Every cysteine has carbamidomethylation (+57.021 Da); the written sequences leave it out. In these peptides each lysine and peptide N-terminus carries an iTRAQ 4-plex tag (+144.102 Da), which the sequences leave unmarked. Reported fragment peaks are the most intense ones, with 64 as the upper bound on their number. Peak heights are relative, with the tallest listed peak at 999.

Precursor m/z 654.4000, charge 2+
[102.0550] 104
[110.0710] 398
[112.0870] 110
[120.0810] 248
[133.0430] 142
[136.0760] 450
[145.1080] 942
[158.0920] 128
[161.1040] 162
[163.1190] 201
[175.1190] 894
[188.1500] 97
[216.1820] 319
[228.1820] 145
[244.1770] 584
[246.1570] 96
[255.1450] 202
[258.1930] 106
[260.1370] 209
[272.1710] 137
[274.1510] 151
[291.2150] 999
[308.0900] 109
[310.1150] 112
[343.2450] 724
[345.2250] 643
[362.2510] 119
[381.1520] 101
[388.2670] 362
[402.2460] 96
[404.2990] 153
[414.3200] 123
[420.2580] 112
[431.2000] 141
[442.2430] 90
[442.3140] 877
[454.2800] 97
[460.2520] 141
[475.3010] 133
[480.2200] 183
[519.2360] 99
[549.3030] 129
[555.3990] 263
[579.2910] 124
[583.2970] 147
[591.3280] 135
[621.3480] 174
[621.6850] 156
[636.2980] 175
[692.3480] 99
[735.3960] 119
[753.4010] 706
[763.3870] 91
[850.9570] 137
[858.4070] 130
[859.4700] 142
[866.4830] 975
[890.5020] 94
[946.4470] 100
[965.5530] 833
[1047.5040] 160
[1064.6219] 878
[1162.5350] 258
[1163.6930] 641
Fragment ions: y1 +R (175.12); y3 +AV (345.23); y4 +D (460.25); y7 +VGH (753.40); y8 +L (866.48); y9 +V (965.55); y10 +V (1064.62); b1 +V (244.18); b2 +V (343.25); b3 +V (442.31); b4 +L (555.40); y1-NH3 (158.09); y4-H2O (442.24); y7-H2O (735.40); a1 (216.18); a3 (414.32); internal GHD (310.12); internal GHDA (381.15); H immonium (110.07); R-NH3 immonium (112.09); intact tag (145.11)
Ranking:
  VVVLVGHDAVR - confident, 99%
PTMs: only the fixed ones
Formula: C56[13C]3H102N17[15N]O15
Share of listed intensity explained: 56%
Backbone bonds with an ion: 7 of 10
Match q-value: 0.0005
Neutral mass: 1306.785 Da
Order not shown by the fragments: V5-H7, A9-V10

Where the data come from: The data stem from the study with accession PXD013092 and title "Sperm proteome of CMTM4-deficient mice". This one is from Mus musculus. Recorded for this sample: material: sperm; itraq mix: Cmtm4 knockout and wild type. Protein digestion was performed with trypsin. Data acquired on Q Exactive.